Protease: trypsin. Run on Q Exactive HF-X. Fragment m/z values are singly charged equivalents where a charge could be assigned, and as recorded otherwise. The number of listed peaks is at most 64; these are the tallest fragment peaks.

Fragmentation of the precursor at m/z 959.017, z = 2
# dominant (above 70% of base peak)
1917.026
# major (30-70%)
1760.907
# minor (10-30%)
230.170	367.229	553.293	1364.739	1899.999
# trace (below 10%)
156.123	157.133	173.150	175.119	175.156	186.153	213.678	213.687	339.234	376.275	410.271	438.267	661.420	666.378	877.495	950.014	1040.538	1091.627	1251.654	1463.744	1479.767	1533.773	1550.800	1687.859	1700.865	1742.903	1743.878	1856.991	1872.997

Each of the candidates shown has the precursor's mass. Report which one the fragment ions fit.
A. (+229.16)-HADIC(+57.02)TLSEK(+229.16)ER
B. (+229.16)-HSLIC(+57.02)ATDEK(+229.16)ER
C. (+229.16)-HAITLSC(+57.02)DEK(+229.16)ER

(+229.16)-HADIC(+57.02)TLSEK(+229.16)ER, choice A. Looking at matched b and y ions, we get 14 for A, 6 for B and 7 for C.

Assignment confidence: high, 99%
Fragment matches:
parent+ 1917.026
cleaved tag 230.170
b3+ 553.293
y9+ 1364.739
b1+ 367.229
y11+ 1550.800
y1+ 175.119
a1+ 339.234
b2+ 438.267
y10+ 1479.767
y3+ 661.420
parent-H2O++ 950.014
y8+ 1251.654
b4+ 666.378
b11+ 1742.903
b7+ 1040.538
y5+ 877.495
y11-NH3+ 1533.773
y7+ 1091.627
a2+ 410.271